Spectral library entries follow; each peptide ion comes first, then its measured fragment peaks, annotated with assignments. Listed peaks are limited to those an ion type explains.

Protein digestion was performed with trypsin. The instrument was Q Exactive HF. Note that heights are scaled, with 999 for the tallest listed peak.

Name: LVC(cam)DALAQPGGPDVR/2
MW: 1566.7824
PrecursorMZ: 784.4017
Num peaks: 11
175.1181 229 y1
185.1638 71 a2
213.1583 27 b2
274.1862 202 y2
347.0998 171 internal C(cam)DA
460.1824 91 internal C(cam)DAL
697.3601 999 y7
825.4171 155 y8
896.4553 438 y9
1009.5402 129 y10
1355.6400 28 y13
Probability: 99%